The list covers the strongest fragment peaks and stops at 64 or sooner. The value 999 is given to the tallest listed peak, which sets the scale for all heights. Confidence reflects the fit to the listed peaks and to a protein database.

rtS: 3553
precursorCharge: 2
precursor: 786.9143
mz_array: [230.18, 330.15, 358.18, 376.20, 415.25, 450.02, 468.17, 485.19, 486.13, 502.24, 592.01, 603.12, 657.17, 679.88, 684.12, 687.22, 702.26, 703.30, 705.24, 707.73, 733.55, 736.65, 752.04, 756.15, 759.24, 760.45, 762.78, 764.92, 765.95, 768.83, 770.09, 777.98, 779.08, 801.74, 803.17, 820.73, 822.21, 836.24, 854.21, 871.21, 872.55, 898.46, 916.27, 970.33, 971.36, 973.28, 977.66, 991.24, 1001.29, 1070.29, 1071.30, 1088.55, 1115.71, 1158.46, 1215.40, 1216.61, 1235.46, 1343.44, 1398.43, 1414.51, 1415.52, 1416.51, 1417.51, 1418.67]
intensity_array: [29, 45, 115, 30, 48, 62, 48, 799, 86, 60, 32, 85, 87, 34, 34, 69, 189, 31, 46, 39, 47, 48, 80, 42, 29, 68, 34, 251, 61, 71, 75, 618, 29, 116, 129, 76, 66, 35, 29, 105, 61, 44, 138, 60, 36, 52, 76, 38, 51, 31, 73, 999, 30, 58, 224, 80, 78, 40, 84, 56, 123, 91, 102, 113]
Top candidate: [TMT6plex]-QGSTVTLGDFYR 99%
Modifications: a TMT 6/10/11-plex tag on the N-terminus | Formula: C67[13C]4H110N17[15N]O22 | Monoisotopic mass: 1571.8147 Da | Error: -0.4 ppm | Intensity explained: 65% | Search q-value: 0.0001 | Protein's organism: Mus musculus | Order not fixed by the main ion series: none
Annotated peaks:
- 485.19: y3
- 657.17: y5
- 770.09: y6
- 871.21: y7
- 970.33: y8
- 1158.46: y10
- 1215.40: y11
- 358.18: b1
- 415.25: b2
- 502.24: b3
- 603.12: b4
- 702.26: b5
- 803.17: b6
- 916.27: b7
- 973.28: b8
- 1088.55: b9
- 1235.46: b10
- 1398.43: b11
- 468.17: y3-NH3
- 854.21: y7-NH3
- 684.12: b5-H2O
- 898.46: b7-H2O
- 1070.29: b9-H2O
- 330.15: a1
- 777.98: precursor-H2O(2+)
- 486.13: y3 M+1
- 703.30: b5 M+1
- 971.36: y8 M+1

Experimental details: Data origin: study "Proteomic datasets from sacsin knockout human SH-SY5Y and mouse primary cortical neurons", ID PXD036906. Sample from Mus musculus. Digestion: trypsin. The fragmentation method was CID. The fragment scans are low resolution (about ±0.5 m/z).